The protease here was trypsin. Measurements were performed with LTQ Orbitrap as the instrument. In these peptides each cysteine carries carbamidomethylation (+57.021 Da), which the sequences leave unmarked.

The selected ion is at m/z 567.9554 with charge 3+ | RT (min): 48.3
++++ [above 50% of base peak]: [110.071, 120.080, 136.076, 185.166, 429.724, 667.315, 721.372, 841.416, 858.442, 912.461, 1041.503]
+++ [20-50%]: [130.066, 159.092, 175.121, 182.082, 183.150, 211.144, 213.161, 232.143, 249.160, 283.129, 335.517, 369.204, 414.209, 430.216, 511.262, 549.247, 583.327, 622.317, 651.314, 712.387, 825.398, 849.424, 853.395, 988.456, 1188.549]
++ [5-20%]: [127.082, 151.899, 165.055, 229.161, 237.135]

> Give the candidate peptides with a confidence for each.
VLETAFEAEETIHGR
Probability correct: 99%
Close rivals: nothing close

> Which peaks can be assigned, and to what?
- y1, 175.121
- y2, 232.143
- y3, 369.204
- y5, 583.327
- y6, 712.387
- y7, 841.416
- y8, 912.461
- y9, 1041.503
- y10, 1188.549
- b2, 213.161
- a2, 185.166
- H immonium, 110.071
- F immonium, 120.080

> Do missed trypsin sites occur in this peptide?
It has none.

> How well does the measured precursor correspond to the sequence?
Error +4.3 ppm vs. calculated m/z 567.9529.